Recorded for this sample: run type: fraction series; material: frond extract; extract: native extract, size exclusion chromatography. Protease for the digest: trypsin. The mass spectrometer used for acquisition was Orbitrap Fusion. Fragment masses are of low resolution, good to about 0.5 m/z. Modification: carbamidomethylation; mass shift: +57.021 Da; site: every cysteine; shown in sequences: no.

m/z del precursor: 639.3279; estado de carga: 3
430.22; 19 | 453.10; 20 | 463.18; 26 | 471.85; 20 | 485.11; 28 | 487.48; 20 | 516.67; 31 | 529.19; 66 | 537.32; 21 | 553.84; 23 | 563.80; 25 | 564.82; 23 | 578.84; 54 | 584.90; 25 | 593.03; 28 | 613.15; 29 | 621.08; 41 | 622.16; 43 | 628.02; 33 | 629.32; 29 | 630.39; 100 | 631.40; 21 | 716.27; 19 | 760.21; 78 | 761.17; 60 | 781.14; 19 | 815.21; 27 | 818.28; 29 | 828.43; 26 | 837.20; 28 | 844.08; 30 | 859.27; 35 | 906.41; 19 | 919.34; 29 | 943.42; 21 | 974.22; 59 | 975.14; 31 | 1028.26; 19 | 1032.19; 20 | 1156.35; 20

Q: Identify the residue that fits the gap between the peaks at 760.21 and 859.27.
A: Spacing 99.06 -> valine (V), residue mass 99.07.

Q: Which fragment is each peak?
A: 485.11 -> y3+; 613.15 -> y4+; 760.21 -> y5+; 859.27 -> y6+; 430.22 -> y6++; 974.22 -> y7+; 487.48 -> y7++; 537.32 -> y8++; 837.20 -> y13++; 471.85 -> b8++; 529.19 -> b9++; 1156.35 -> b10+; 578.84 -> b10++; 716.27 -> b12++; 828.43 -> y13-H2O++; 975.14 -> y7+ iso1

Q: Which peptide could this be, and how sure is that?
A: LEKPNFNVDVFQYFR (secure, 99%)

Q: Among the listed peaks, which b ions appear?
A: b8, b9, b10 and b12.